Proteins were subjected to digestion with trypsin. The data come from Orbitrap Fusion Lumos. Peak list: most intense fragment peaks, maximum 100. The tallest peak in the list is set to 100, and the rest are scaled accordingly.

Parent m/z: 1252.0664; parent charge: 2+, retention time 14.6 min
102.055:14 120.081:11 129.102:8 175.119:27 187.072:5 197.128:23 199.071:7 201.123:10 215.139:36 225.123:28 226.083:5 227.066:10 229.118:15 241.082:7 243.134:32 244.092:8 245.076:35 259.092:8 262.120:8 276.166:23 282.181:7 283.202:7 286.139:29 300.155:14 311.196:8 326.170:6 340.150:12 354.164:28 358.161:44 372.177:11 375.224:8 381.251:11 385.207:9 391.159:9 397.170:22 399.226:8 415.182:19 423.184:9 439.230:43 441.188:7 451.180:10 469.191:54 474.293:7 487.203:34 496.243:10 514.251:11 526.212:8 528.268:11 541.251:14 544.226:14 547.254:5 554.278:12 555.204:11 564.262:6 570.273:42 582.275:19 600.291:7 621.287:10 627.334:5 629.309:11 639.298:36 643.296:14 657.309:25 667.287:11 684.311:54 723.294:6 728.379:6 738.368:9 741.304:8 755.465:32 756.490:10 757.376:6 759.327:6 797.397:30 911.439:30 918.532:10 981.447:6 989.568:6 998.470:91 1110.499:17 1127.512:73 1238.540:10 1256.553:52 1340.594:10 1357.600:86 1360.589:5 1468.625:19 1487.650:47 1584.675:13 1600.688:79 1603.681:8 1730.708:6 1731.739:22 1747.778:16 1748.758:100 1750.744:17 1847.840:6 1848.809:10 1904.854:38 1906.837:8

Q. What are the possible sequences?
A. ELEDLGVFNETEESNLNMYTR
Assignment confidence: very strong
Also possible: -

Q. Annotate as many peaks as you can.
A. 175.119 y1, 276.166 y2, 439.230 y3, 570.273 y4, 684.311 y5, 797.397 y6, 911.439 y7, 998.470 y8, 1127.512 y9, 1256.553 y10, 1357.600 y11, 1600.688 y13, 243.134 b2, 372.177 b3, 487.203 b4, 600.291 b5, 657.309 b6, 667.287 y5-NH3, 981.447 y8-NH3, 1238.540 y10-H2O, 1468.625 y12-H2O, 225.123 b2-H2O, 354.164 b3-H2O, 469.191 b4-H2O, 582.275 b5-H2O, 639.298 b6-H2O, 738.368 b7-H2O, 1487.650 b13-H2O, 102.055 a1, 215.139 a2, 629.309 a6, 201.123 internal DL-CO, 226.083 internal NE-H2O, 227.066 internal ED-H2O, 229.118 internal DL, 241.082 internal EE-H2O, 244.092 internal NE, 245.076 internal ED, 259.092 internal EE, 262.120 internal FN, 286.139 internal DLG, 340.150 internal LED-H2O, 358.161 internal LED, 385.207 internal DLGV, 391.159 internal FNE, 415.182 internal EDLG, 120.081 F immonium